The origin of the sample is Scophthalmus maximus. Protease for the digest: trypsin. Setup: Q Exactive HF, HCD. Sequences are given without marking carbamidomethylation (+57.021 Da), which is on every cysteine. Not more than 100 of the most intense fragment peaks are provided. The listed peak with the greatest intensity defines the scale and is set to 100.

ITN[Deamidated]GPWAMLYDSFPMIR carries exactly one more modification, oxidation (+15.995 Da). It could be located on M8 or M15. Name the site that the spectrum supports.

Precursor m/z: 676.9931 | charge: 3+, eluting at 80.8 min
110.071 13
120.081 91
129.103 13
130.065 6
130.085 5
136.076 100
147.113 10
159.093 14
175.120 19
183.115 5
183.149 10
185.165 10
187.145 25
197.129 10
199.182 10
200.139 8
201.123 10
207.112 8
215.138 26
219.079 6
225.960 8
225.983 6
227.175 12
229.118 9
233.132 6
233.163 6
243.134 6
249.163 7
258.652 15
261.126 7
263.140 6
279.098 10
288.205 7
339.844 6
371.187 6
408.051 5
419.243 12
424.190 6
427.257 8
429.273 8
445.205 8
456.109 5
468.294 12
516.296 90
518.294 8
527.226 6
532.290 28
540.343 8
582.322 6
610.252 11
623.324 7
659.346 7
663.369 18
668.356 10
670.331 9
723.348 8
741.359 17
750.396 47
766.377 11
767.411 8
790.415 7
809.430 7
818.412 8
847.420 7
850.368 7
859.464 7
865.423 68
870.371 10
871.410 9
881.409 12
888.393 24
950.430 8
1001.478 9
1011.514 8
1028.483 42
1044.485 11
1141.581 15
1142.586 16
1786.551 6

The modification is placed on M8, which gives ITN[Deamidated]GPWAM[Oxidation]LYDSFPMIR. It is M8, and not M15, that fits y4 at 516.296, y6 at 750.396 and y7 at 865.423.

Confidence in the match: fairly confident
Peak annotations: 120.081 -> imm. F, 136.076 -> imm. Y, 159.093 -> imm. W, 175.120 -> y1, 187.145 -> a2, 197.129 -> b2-H2O, 215.138 -> b2, 219.079 -> int(AM[Oxidation]), 233.132 -> int(M[Oxidation]L-CO), 258.652 -> y4^2, 261.126 -> int(M[Oxidation]L), 279.098 -> int(YD), 288.205 -> y2, 419.243 -> y3, 424.190 -> int(M[Oxidation]LY), 516.296 -> y4, 663.369 -> y5, 670.331 -> b6, 723.348 -> b7-H2O, 741.359 -> b7, 750.396 -> y6, 847.420 -> y7-H2O, 865.423 -> y7, 870.371 -> b8-H2O, 888.393 -> b8, 1001.478 -> b9, 1028.483 -> y8, 1141.581 -> y9, 1142.586 -> y9 M+1